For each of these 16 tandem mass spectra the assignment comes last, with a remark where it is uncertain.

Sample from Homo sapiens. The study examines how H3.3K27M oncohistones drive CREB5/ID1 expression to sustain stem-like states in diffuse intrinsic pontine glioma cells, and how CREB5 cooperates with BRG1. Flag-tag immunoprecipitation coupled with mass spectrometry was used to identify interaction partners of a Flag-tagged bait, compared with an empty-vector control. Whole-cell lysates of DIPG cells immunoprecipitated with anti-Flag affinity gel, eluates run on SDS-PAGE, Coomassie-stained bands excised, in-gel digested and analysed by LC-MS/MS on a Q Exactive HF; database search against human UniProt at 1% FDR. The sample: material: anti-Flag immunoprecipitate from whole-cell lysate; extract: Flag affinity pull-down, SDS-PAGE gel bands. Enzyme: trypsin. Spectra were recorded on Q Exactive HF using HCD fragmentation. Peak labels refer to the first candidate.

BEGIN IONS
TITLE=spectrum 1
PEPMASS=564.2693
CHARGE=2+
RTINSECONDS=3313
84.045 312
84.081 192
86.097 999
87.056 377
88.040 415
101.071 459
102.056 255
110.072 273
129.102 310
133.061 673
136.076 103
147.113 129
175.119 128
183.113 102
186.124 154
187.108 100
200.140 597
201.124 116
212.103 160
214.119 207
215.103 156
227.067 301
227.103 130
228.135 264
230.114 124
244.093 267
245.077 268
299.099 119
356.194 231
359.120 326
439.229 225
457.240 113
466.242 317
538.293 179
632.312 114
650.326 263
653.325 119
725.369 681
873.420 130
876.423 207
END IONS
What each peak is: 86.097: imm(L/I) | 133.061: y(1) | 200.140: a(2) | 101.071: imm(Q) | 87.056: a(1) | 359.120: y(3) | 84.045: imm(E-H2O) | 227.067: D(-h2o)E internal | 245.077: y(2)-NH3 | 244.093: y(2)-H2O | 228.135: b(2) | 102.056: imm(E) | 356.194: b(3) | 439.229: b(4)-H2O | 214.119: VN internal | 212.103: QT-H2O internal | 186.124: VN-CO internal | 230.114: QT internal | 653.325: b(6)-NH3 | 201.124: TV internal | 457.240: b(4) | 183.113: TV-H2O internal
First choice: NLQTVNVD(-h2o)EN, probability 0.60 or NLQTVNVDE(-h2o)N, probability 0.25

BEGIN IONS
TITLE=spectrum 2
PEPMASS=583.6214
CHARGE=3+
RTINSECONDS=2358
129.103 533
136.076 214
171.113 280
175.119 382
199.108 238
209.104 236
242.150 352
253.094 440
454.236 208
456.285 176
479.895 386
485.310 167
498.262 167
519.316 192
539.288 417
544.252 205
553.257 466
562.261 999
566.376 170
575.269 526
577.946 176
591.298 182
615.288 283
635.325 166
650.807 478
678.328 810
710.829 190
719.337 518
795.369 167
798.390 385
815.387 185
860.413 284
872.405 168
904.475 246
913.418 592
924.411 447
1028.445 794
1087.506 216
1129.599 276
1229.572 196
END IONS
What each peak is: 678.328: y(5) | 719.337: y(13)++ | 650.807: y(12)++ | 479.895: y(13)+++ | 175.119: y(1) | 615.288: y(11)++ | 171.113: a(2) | 199.108: b(2) | 1087.506: y(9) | 544.252: y(9)++ | 1229.572: y(11) | 710.829: y(13)-NH3++ | 815.387: y(6) | 591.298: y(4) | 577.946: p-NH3+++ | 872.405: y(7)
First choice: TPIHAAATNGHSEC(pam)LR, probability 0.70

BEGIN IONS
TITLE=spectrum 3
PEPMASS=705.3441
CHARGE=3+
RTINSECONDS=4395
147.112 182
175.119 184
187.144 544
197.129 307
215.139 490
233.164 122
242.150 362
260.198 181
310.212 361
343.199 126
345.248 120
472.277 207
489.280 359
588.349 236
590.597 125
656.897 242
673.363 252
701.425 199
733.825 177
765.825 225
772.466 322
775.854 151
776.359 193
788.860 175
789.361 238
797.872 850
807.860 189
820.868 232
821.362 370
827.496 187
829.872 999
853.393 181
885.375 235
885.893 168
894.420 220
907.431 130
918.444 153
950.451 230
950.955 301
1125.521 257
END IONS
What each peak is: 829.872: y(15)++ | 797.872: y(15)-CH4SO++ | 187.144: a(2) | 215.139: b(2) | 821.362: y(15)-NH3++ | 310.212: b(3)-H2O | 197.129: b(2)-H2O | 950.955: y(17)++ 13C | 885.375: y(16)-NH3++ | 820.868: y(15)-H2O++ | 950.451: y(17)++ | 894.420: y(8) | 147.112: y(1) | 918.444: y(17)-CH4SO++ | 343.199: TLQ internal
First choice: LTLQPVDNSTISLQM(ox)GTNK + a calcium ion in place of two protons (+37.947 Da) (site open), probability 0.40

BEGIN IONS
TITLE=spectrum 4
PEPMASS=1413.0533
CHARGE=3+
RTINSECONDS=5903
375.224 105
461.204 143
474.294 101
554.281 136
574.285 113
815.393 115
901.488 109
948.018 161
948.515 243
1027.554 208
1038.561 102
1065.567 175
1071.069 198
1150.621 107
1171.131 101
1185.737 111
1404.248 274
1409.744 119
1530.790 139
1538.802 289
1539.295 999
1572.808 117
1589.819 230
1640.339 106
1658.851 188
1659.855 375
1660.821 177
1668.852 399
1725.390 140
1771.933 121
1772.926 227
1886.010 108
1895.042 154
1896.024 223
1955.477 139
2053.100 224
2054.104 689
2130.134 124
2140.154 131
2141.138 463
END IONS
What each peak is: no ion series assigned
First choice: no confident match

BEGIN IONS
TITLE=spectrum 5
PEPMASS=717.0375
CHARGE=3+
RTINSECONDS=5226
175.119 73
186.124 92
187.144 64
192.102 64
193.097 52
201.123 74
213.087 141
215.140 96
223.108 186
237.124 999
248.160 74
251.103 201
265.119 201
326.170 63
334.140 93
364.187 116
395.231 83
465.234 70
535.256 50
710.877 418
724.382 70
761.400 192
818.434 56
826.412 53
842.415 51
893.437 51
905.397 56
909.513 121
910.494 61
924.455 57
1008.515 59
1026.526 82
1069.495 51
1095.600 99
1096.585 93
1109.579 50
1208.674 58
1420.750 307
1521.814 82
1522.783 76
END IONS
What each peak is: 237.124: a(2) | 710.877: y(11)++ | 1420.750: y(11) | 265.119: b(2) | 251.103: YS internal | 761.400: y(12)++ | 223.108: YS-CO internal | 213.087: PD internal | 909.513: y(7) | 364.187: SYL internal | 1095.600: y(8) | 215.140: LT internal | 334.140: b(3)-H2O | 395.231: y(3) | 1521.814: y(12) | 201.123: TV internal | 248.160: y(2) | 724.382: y(6) | 465.234: SYLT internal | 187.144: LT-CO internal | 326.170: PDL internal | 1208.674: y(9) | 826.412: b(7)
First choice: TYSYLTPDLWK(cam)ETVFTK, probability 0.75 or TYSYLTPDLWKE(cam)TVFTK, probability 0.15

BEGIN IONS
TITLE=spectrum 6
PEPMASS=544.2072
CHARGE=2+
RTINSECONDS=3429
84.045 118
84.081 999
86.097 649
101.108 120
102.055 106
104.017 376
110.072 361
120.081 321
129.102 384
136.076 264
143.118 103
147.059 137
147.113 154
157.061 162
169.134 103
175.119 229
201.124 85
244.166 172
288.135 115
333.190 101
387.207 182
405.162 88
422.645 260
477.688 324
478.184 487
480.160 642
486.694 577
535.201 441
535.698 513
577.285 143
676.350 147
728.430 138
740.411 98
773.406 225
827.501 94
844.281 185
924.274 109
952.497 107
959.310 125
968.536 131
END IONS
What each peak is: 84.081: imm(K-NH3) | 486.694: y(7)++ | 535.698: p-NH3++ | 478.184: y(7)-NH3++ | 535.201: p-H2O++ | 129.102: y(1)-H2O | 477.688: y(7)-H2O++ | 120.081: imm(F) | 136.076: imm(Y) | 147.113: y(1) | 101.108: imm(K) | 84.045: imm(Q-NH3) | 924.274: b(7)-NH3 | 405.162: y(6)++
First choice: DYFEQYGK, carrying a calcium ion in place of two protons (+37.947 Da) at an undetermined site, probability 0.30

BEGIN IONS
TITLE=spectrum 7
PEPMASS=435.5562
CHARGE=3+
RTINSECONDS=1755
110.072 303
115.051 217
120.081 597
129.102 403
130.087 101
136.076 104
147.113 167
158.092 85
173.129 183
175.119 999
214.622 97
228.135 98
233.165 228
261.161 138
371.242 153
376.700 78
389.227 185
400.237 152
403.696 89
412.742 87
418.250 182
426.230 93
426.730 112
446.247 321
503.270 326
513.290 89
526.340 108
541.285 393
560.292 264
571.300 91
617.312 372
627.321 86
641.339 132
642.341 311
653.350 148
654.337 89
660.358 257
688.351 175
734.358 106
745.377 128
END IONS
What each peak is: 175.119: y(1) | 617.312: y(10)++ | 503.270: y(4) | 446.247: y(3) | 214.622: y(3)-H2O++ | 158.092: y(1)-NH3
First choice: AGSIM(cam)REGRDR, probability 0.15 or AGSIMRE(cam)GRDR, probability 0.10 or AGSIMREGRD(cam)R, probability 0.05

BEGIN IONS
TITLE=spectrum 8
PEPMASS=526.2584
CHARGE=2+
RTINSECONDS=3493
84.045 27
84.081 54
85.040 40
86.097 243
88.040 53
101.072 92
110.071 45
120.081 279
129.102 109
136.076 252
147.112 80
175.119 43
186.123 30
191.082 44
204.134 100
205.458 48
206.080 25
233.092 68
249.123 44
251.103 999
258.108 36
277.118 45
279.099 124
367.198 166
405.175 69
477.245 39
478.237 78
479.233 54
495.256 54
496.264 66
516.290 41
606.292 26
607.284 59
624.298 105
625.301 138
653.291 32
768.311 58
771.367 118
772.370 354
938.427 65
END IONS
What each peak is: 136.076: imm(Y) | 86.097: imm(L/I) | 938.427: y(7) | 768.311: y(5) | 88.040: imm(D) | 175.119: y(1) | 653.291: y(4) | 84.045: imm(E-H2O)
First choice: LGLDYE(cam)ER, probability 0.35 or LGLDYEE(cam)R, probability 0.35

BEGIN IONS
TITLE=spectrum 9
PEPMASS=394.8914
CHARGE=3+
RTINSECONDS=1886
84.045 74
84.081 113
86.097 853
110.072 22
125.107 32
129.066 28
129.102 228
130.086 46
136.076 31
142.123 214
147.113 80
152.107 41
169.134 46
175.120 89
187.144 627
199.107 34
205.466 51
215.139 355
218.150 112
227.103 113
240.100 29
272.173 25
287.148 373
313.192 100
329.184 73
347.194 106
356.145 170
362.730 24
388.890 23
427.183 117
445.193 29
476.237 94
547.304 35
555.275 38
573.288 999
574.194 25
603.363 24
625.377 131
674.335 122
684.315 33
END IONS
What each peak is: 625.377: y(5) | 84.081: imm(K-NH3) | 313.192: y(5)++ | 175.120: y(1) | 84.045: imm(Q-NH3) | 240.100: b(2)-NH3 | 272.173: y(2) | 362.730: y(6)++ | 388.890: p-H2O+++
First choice: QQTTVPQKPR, probability 0.30 or TLENPEPLLR at M+1, probability 0.25

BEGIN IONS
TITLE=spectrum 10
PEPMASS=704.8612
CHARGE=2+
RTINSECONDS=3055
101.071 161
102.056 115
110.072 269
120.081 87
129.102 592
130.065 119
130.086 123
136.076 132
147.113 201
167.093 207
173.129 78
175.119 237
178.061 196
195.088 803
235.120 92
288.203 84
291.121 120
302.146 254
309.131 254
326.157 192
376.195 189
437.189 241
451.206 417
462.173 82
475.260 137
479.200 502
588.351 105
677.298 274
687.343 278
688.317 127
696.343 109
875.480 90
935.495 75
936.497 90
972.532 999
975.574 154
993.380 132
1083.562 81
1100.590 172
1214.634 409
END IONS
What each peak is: 972.532: y(9) | 195.088: b(2) | 1214.634: y(11) | 110.072: imm(H) | 302.146: y(3)-NH3 | 309.131: b(3) | 437.189: b(4) | 175.119: y(1) | 167.093: a(2) | 376.195: y(4) | 1100.590: y(10) | 101.071: imm(Q) | 475.260: y(5) | 291.121: b(3)-H2O | 696.343: p-NH3++ | 588.351: y(6) | 875.480: y(8) | 1083.562: y(10)-NH3
First choice: GHNQPC(pam)LLVGSGR, probability 0.75

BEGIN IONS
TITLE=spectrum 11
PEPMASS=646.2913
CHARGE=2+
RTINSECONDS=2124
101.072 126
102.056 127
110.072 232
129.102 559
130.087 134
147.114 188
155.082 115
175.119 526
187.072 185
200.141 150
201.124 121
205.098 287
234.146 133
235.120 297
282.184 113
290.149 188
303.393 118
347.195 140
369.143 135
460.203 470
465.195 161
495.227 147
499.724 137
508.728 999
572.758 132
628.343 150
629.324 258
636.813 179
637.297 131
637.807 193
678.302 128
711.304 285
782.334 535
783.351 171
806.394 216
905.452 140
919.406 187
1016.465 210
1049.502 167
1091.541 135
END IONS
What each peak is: 508.728: y(9)++ | 129.102: y(1)-H2O | 782.334: y(7) | 460.203: y(8)++ | 235.120: PH internal | 205.098: b(2) | 711.304: y(6) | 110.072: imm(H) | 1016.465: y(9) | 147.114: y(1) | 919.406: y(8) | 495.227: y(4) | 499.724: y(9)-H2O++ | 130.087: y(1)-NH3 | 234.146: y(2) | 572.758: y(11)++ | 637.297: p-H2O++ | 102.056: imm(E)
First choice: FGAPHASESC(pam)SK, probability 0.75

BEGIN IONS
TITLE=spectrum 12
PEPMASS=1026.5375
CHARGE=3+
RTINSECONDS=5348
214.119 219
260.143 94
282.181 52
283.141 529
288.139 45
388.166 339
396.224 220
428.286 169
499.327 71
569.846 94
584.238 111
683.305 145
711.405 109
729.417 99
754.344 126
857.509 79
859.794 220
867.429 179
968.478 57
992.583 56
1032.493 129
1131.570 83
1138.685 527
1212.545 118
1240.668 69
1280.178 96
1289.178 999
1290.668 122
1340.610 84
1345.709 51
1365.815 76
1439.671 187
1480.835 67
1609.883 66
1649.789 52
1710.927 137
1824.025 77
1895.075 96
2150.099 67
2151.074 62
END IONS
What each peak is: 1289.178: y(24)++ | 1138.685: y(11) | 388.166: b(3) | 396.224: QVPA internal | 214.119: b(2) | 428.286: y(4) | 683.305: PPEMEV internal | 1710.927: y(16) | 584.238: PPEME internal | 711.405: y(7)-H2O | 729.417: y(7) | 1280.178: y(24)-H2O++ | 1895.075: y(18) | 569.846: y(11)++ | 260.143: C(pam)L-CO internal | 857.509: y(8) | 1824.025: y(17) | 1365.815: y(13) | 499.327: y(5) | 1240.668: y(23)++ | 1480.835: y(14) | 1609.883: y(15) | 282.181: PAL internal | 1345.709: y(25)++ | 288.139: C(pam)L internal
First choice: NVC(pam)LPPEMEVALTEDQVPALKTEAPLAK, probability 0.90

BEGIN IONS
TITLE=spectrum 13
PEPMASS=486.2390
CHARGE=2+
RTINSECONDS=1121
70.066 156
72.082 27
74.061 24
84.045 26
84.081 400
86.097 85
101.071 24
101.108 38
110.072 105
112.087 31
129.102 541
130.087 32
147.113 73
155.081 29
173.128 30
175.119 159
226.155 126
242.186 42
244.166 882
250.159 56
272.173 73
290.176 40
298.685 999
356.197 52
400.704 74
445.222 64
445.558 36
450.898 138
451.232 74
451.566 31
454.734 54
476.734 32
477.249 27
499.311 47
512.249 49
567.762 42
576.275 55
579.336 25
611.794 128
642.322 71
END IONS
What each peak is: 298.685: y(5)++ | 175.119: y(1) | 70.066: imm(P) | 250.159: y(4)++ | 356.197: y(6)++ | 499.311: y(4) | 476.734: p-H2O++ | 112.087: imm(R-NH3) | 579.336: y(5)-NH3
First choice: SGDDPPARR at M+1, probability 0.95

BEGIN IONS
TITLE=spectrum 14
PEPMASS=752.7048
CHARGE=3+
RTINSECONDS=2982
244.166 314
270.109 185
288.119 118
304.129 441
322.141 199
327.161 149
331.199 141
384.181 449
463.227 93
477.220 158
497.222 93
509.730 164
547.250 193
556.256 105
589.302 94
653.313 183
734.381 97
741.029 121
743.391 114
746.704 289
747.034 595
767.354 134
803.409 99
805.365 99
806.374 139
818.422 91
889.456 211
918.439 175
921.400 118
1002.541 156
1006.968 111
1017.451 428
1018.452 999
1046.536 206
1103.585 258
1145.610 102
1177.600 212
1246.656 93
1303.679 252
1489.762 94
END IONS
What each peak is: 747.034: p-NH3+++ | 384.181: b(8)++ | 244.166: y(2) | 746.704: p-H2O+++ | 1303.679: y(12) | 1046.536: y(9) | 547.250: b(11)-H2O++ | 653.313: b(7) | 918.439: y(8) | 477.220: b(9)++ | 327.161: b(7)++ | 331.199: y(3) | 767.354: b(8) | 1006.968: b(19)++ | 556.256: b(11)++ | 1145.610: y(10) | 803.409: y(7) | 1489.762: y(13) | 1246.656: y(11) | 497.222: b(10)-NH3++
First choice: R(me)GGSGSHNWGTVKDELTESPK, probability 0.80

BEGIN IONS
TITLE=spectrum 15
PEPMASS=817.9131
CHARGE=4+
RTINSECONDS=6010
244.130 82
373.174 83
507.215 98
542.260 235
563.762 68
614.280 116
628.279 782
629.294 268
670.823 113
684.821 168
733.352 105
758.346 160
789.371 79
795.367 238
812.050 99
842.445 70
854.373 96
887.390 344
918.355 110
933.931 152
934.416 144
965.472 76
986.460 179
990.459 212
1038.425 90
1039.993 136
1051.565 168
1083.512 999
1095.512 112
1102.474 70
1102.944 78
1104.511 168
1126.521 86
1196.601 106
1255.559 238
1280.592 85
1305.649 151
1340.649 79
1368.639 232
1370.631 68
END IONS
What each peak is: no ion series assigned
First choice: unidentified

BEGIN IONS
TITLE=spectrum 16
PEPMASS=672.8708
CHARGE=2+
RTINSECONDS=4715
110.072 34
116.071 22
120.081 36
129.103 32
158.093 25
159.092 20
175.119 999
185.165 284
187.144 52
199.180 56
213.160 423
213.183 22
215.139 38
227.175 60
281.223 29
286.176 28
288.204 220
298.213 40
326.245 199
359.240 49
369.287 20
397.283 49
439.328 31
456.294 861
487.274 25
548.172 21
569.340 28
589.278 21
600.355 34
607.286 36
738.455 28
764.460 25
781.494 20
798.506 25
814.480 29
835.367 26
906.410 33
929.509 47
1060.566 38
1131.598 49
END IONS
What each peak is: 175.119: y(1) | 456.294: y(4) | 213.160: b(2) | 185.165: a(2) | 288.204: y(2) | 326.245: b(3) | 227.175: IL internal | 199.180: IL-CO internal | 359.240: y(3) | 397.283: VILA internal | 298.213: ILA internal | 607.286: y(5) | 906.410: y(8) | 439.328: b(4) | 738.455: b(7) | 835.367: y(7) | 158.093: y(1)-NH3
First choice: LVILANNC(triox)PALR, probability 0.90